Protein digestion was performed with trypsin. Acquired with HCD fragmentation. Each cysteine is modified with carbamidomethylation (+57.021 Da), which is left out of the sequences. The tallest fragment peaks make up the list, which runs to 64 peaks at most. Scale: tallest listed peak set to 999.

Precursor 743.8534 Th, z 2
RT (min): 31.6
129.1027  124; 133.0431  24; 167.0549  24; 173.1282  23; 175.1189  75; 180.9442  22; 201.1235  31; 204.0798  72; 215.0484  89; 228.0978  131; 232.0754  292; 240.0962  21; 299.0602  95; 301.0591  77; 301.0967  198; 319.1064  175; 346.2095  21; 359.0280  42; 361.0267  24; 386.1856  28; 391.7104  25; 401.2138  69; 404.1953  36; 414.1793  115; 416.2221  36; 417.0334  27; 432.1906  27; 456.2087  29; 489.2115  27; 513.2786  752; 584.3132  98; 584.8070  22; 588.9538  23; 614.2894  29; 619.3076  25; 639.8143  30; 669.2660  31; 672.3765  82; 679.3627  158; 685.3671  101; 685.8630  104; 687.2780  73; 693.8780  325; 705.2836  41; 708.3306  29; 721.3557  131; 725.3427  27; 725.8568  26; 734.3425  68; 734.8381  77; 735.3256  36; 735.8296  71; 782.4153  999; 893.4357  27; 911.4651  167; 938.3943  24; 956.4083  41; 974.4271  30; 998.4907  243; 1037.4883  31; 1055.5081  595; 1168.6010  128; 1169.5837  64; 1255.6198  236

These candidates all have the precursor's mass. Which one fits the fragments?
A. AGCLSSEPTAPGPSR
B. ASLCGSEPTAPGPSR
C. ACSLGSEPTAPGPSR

Option: C; peptide: ACSLGSEPTAPGPSR. The b and y ions that match come to 13 for A, 15 for B and 20 for C.

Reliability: almost certain
Peak labels:
782.4153,y8
513.2786,y5
1055.5081,y11
232.0754,b2
998.4907,y10
1255.6198,y13
301.0967,b3-H2O
319.1064,b3
911.4651,y9
1168.6010,y12
414.1793,b4-H2O
685.3671,y7
584.3132,y6
734.8381,precursor-H2O++
175.1189,y1
687.2780,b7-H2O
204.0798,a2
956.4083,b10-H2O
705.2836,b7
416.2221,y4
404.1953,a4
735.3256,precursor-NH3++
1037.4883,y11-H2O
201.1235,internal SL
974.4271,b10
708.3306,y14++
893.4357,y9-H2O
432.1906,b4
489.2115,b5
619.3076,y13-H2O++
391.7104,y8++
133.0431,Imm-C(cam)
173.1282,internal SL-CO
584.8070,y12++